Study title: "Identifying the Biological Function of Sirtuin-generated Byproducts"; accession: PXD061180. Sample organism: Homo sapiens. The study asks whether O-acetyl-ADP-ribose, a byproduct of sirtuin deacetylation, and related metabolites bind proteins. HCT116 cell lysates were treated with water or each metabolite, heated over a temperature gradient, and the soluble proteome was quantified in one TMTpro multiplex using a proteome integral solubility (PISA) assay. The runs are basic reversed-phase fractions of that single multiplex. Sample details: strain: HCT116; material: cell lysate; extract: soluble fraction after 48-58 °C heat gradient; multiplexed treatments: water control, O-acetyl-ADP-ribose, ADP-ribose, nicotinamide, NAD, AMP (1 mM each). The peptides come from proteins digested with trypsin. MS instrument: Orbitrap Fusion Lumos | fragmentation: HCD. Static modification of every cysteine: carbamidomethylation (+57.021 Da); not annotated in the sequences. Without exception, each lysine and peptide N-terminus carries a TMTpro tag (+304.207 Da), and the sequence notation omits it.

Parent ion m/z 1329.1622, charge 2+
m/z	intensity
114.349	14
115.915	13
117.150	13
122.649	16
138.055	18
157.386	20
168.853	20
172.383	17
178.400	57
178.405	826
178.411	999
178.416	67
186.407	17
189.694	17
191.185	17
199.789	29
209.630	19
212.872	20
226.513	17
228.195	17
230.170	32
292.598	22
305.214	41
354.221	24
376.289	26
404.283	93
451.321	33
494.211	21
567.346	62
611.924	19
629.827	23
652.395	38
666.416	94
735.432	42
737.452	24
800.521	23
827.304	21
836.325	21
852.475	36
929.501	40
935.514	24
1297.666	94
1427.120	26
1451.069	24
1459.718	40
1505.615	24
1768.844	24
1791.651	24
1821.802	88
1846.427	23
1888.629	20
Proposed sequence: VYVADNCGLYAQAEM[Oxidation]SNK
Confidence in the match: strong
PTMs: oxidation on M15
Monoisotopic mass: 2656.3122 Da
Precursor error: -0.9 ppm
Bonds covered: 8 of 17
Protein's organism: Homo sapiens
Marked peaks: 451.321: y1, 652.395: y3, 404.283: b1, 567.346: b2, 666.416: b3, 737.452: b4, 852.475: b5, 1459.718: b10, 735.432: y4-CH4SO, 935.514: y6-CH4SO, 1297.666: y9-CH4SO, 376.289: a1, 305.214: cleaved tag